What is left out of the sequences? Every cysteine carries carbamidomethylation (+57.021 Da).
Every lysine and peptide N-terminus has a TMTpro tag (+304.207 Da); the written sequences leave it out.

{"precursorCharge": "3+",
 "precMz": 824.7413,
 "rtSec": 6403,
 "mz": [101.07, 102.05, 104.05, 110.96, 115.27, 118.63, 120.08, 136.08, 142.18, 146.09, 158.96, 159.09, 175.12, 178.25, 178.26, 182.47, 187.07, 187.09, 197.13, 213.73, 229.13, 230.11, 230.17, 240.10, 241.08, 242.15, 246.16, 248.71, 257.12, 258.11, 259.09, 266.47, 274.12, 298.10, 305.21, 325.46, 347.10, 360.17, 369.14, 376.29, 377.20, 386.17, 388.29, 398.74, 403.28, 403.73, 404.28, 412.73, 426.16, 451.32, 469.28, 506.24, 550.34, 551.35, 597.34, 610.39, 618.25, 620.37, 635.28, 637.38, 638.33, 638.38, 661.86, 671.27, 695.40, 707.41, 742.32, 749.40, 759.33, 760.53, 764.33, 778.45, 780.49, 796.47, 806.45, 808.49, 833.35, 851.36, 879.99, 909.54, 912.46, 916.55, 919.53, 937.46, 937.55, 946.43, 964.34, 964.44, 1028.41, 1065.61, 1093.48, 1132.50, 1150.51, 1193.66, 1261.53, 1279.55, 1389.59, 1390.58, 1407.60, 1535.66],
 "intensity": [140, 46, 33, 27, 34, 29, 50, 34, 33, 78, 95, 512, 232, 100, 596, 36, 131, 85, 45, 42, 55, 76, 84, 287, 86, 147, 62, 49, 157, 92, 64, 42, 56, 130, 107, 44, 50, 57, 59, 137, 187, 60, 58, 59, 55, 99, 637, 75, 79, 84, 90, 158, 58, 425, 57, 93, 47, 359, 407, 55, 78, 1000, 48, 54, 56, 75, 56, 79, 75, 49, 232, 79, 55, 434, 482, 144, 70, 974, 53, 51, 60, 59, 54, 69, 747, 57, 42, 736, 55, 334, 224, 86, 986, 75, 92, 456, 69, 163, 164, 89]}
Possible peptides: {"VFSWLQQEGELSEEEMAR": "99%"}
Mods: only the fixed ones
Chemical formula: C102[13C]7H167N25[15N]2O36S
Calculated mass: 2471.1963 Da
Mass error: +2.3 ppm
Share of listed intensity explained: 75%
Bond coverage: 16 of 17
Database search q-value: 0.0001
Protein match: Trifunctional purine biosynthetic protein adenosine-3 (Gart, Q64737)
Species: Mus musculus
Precursor neutral mass: 2471.202 Da
Residues whose order the peaks leave open: W4-L5
Peak labels: 175.12 = y1+; 246.16 = y2+; 377.20 = y3+; 506.24 = y4+; 635.28 = y5+; 764.33 = y6+; 851.36 = y7+; 964.44 = y8+; 1093.48 = y9+; 1150.51 = y10+; 1279.55 = y11+; 1407.60 = y12+; 1535.66 = y13+; 404.28 = b1+; 551.35 = b2+; 638.38 = b3+; 937.55 = b5+; 1065.61 = b6+; 1193.66 = b7+; 229.13 = y2-NH3+; 360.17 = y3-NH3+; 618.25 = y5-NH3+; 833.35 = y7-H2O+; 946.43 = y8-H2O+; 1132.50 = y10-H2O+; 1261.53 = y11-H2O+; 1389.59 = y12-H2O+; 1390.58 = y12-NH3+; 759.33 = y13-H2O++; 620.37 = b3-H2O+; 806.45 = b4-H2O+; 919.53 = b5-H2O+; 376.29 = a1+; 610.39 = a3+; 187.07 = int EG; 230.11 = int QE-CO; 240.10 = int QE-H2O; 241.08 = int EE-H2O; 242.15 = int LQ; 257.12 = int QQ; 258.11 = int QE; 259.09 = int EE; 274.12 = int SW; 386.17 = int QQE; 101.07 = Q immonium; 102.05 = E immonium; 104.05 = M immonium; 120.08 = F immonium; 159.09 = W immonium; 305.21 = intact tag

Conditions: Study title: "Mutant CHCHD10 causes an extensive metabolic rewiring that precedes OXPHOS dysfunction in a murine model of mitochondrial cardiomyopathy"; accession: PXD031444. Biological source: Mus musculus. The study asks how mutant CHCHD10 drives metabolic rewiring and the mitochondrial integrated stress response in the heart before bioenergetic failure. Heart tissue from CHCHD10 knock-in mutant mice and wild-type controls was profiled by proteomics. The sample: material: heart. The digesting enzyme was trypsin. Tandem mass spectra were obtained on Orbitrap Fusion Lumos by means of HCD fragmentation.